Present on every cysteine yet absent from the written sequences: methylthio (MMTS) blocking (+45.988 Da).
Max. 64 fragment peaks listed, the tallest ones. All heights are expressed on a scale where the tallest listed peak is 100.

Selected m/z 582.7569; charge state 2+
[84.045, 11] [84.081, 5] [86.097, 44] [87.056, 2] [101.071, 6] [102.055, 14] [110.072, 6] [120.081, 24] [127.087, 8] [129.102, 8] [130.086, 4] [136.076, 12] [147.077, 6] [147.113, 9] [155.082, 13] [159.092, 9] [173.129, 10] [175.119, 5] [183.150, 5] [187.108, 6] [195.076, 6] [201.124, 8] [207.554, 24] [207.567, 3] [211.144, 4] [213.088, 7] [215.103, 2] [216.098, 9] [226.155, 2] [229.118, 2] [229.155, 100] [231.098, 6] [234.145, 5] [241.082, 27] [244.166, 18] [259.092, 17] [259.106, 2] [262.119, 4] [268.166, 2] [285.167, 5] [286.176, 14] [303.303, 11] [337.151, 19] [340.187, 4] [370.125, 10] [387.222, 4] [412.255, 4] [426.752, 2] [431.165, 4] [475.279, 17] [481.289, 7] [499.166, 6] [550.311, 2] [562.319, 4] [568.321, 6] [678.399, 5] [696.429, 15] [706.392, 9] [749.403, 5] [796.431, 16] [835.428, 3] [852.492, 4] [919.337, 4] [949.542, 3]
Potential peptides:
- EEEEFNTGPL [80%]
What each peak is: 229.155: y2 | 86.097: imm L/I | 241.082: b2-H2O | 120.081: imm F | 259.092: b2 | 102.055: a1 | 286.176: y3 | 155.082: internal GP | 84.045: imm E-H2O | 370.125: b3-H2O | 216.098: internal NT | 127.087: internal GP-CO | 499.166: b4-H2O | 231.098: a2 | 262.119: internal FN | 919.337: b8-NH3 | 211.144: y2-H2O | 387.222: y4 | 268.166: y3-H2O | 87.056: imm N

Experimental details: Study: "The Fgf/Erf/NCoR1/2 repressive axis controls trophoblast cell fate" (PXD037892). Sample from Mus musculus. Sample details: strain: TSGFP trophoblast stem cell line; material: trophoblast stem cells; genotype: Tbl1x-3xFlag overexpression; treatment: PD0325901; dose: 3 µM; extract: anti-FLAG co-immunoprecipitation of nuclear extract, on-bead digest; method: Q Exactive HF. Proteins were proteolysed with trypsin. Fragmentation was done with HCD.